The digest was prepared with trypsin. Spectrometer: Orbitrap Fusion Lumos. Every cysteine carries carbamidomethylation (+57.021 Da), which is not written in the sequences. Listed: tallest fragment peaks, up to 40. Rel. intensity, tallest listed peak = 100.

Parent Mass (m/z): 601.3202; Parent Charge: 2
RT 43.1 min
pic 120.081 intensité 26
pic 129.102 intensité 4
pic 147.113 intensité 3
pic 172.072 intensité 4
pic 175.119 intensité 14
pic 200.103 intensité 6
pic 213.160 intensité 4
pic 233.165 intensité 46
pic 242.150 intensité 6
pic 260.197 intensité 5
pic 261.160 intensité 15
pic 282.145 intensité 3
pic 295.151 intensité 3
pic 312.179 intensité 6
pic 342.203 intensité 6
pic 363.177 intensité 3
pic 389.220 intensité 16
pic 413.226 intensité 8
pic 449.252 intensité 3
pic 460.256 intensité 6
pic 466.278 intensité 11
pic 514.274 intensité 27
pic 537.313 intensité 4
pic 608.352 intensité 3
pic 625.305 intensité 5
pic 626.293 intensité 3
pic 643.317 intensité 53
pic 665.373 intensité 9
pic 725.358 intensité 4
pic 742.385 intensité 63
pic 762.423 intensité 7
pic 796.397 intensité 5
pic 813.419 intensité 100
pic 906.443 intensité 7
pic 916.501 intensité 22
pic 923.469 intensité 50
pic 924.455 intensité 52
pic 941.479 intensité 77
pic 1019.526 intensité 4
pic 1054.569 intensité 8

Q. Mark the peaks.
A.
  175.119 y1
  312.179 y2
  413.226 y3
  514.274 y4
  643.317 y5
  742.385 y6
  813.419 y7
  941.479 y8
  1054.569 y9
  261.160 b2
  389.220 b3
  460.256 b4
  295.151 y2-17
  625.305 y5-18
  626.293 y5-17
  725.358 y6-17
  796.397 y7-17
  923.469 y8-18
  924.455 y8-17
  233.165 a2
  200.103 internal QA
  242.150 internal LQ
  120.081 immonium F

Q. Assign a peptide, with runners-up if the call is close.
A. FLQAVETTHR
Match confidence: 99%

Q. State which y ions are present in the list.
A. y1, y2, y3, y4, y5, y6, y7, y8 and y9.

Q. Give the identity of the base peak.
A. m/z 813.419 is identified as y7, representing the last 7 residues (AVETTHR), charge 1+.

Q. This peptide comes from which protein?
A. Protein kinase domain-containing protein (g.11557, A0A1B6ERU0, Cuerna arida), residues 100 to 109.

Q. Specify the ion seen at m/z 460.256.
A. The peak at m/z 460.256 comes from b4, that is, the first 4 residues (FLQA), charge 1+.